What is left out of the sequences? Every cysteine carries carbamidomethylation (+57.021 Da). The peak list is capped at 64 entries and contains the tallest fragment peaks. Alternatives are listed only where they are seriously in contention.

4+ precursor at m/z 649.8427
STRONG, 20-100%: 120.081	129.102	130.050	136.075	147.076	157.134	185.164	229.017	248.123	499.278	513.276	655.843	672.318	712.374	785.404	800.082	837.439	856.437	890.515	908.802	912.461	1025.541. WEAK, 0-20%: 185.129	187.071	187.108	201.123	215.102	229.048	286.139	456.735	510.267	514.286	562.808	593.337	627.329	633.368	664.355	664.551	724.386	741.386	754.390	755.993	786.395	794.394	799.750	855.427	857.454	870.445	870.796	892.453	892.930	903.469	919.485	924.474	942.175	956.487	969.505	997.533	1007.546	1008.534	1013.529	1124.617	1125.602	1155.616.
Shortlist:
- KVIHDN[Deamidated]FGIVEGLMTTVHAITATQ	0.85
PTMs: deamidation on N6
Bonds covered: 11 of 23
Protein: Glyceraldehyde-3-phosphate dehydrogenase (GAPDH, P04406)
Precursor neutral mass: 2595.342 Da
Order not shown by the fragments: K1-D5, N6-F7, M14-V17, H18-A22
Assignments: y1 (147.076); y2 (248.123); y7 (741.386); y15²⁺ (786.395); b5 (593.337); b7 (855.427); b8 (912.461); b8²⁺ (456.735); b9 (1025.541); b9²⁺ (513.276); b10 (1124.617); b10²⁺ (562.808); b11²⁺ (627.329); b12²⁺ (655.843); b13²⁺ (712.374); y1-NH3 (130.050); y9-NH3 (924.474); b7-H2O (837.439); b9-H2O (1007.546); b9-NH3 (1008.534); b16-NH3²⁺ (870.445); b17-H2O²⁺ (919.485); internal AI-CO (157.134); internal AI (185.129); internal EG (187.071); internal TV (201.123); internal VEG (286.139); F immonium (120.081)

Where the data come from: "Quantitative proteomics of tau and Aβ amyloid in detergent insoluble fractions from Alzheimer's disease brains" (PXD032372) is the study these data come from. Species: Homo sapiens. The sample: material: frontal cortex; clinical group: Alzheimer's disease. Peptides were produced with Lys-N as the protease. Spectra were recorded on Orbitrap Eclipse using HCD fragmentation.